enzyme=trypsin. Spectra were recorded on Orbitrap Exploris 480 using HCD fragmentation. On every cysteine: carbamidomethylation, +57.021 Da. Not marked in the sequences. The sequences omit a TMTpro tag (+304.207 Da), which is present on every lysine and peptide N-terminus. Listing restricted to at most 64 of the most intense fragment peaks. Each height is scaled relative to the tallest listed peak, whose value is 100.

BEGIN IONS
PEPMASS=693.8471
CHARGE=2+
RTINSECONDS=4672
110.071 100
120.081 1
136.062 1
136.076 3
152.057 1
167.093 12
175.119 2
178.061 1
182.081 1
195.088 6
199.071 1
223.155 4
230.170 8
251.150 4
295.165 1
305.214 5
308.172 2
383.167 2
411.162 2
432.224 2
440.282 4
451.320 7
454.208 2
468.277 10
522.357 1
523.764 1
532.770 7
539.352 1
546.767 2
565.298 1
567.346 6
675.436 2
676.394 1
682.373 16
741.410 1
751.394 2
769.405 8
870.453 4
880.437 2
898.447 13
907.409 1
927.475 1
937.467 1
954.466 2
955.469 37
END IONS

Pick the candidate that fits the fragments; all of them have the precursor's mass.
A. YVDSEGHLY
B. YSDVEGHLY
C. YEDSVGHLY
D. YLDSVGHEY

YVDSEGHLY, labeled A. Counting the matched b and y ions gives 10 for A, 8 for B, 7 for C and 2 for D.

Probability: 99%
Fragment annotation: 182.081 y(1) | 295.165 y(2) | 432.224 y(3) | 468.277 b(1) | 567.346 b(2) | 682.373 b(3) | 769.405 b(4) | 898.447 b(5) | 955.469 b(6) | 546.767 b(7)²⁺ | 751.394 b(4)-H2O | 880.437 b(5)-H2O | 440.282 a(1) | 539.352 a(2) | 741.410 a(4) | 870.453 a(5) | 927.475 a(6) | 167.093 int GH-CO | 195.088 int GH | 223.155 int HL-CO | 251.150 int HL | 308.172 int GHL | 411.162 int SEGH | 110.071 imm H | 136.076 imm Y | 305.214 cleaved tag